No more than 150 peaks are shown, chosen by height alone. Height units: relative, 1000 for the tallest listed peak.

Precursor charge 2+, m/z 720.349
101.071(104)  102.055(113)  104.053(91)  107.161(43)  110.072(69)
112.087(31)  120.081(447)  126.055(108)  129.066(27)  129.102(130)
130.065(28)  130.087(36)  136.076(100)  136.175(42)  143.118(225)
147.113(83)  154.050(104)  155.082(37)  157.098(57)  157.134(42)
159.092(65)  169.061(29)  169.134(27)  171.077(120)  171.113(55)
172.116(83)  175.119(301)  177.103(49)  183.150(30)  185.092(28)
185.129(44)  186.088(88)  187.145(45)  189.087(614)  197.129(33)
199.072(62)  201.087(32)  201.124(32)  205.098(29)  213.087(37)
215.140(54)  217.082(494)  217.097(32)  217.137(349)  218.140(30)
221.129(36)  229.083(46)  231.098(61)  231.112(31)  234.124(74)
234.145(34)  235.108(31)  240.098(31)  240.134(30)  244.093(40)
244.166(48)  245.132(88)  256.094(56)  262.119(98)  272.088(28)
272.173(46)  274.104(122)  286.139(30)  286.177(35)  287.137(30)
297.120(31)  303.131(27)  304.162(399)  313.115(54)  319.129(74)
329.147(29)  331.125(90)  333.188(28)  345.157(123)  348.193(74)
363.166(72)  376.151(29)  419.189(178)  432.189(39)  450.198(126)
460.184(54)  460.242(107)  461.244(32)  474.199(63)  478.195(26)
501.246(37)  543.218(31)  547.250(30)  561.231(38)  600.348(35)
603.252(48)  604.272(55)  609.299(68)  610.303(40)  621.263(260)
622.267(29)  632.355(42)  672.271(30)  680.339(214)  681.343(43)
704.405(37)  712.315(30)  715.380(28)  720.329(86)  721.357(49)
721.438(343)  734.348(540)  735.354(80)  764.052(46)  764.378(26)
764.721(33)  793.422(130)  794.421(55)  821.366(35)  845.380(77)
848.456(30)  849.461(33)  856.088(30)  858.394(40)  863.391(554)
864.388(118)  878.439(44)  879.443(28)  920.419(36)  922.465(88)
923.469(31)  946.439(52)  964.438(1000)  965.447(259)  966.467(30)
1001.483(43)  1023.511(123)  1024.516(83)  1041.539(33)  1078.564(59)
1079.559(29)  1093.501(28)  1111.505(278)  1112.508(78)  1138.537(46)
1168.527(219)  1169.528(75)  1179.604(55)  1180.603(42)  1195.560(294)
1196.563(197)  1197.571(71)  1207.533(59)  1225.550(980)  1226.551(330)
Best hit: MLGN[Deamidated]TEIAFESAR (0.95)
Mods: deamidation on N4
Elemental formula: C61H98N16O22S
Monoisotopic mass: 1438.6762 Da
Bonds covered: 9 of 12
Observed mass: 1438.683 Da
Order not fixed by the main ion series: M1-L2, F9-E10, S11-A12
Fragment matches: 175.119 (y1 +R); 333.188 (y3 +SA); 609.299 (y5 +FE); 680.339 (y6 +A); 793.422 (y7 +I); 922.465 (y8 +E); 1023.511 (y9 +T); 1138.537 (y10 +N[Deamidated]); 1195.560 (y11 +G); 245.132 (b2 +ML); 217.137 (a2); 102.055 (imm(E)); 104.053 (imm(M)); 112.087 (imm(R-NH3)); 120.081 (imm(F)); 218.140 (a2 M+1); 610.303 (y5 M+1); 681.343 (y6 M+1); 794.421 (y7 M+1); 923.469 (y8 M+1); 1024.516 (y9 M+1); 1196.563 (y11 M+1); 1197.571 (y11 M+2)

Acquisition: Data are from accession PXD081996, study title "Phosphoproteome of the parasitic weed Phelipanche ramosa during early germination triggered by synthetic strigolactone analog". Sample details: organism: Phelipanche ramosa; material: seeds. Protease for the digest: trypsin. The instrument in this experiment was Orbitrap Exploris 240; ions were fragmented by HCD.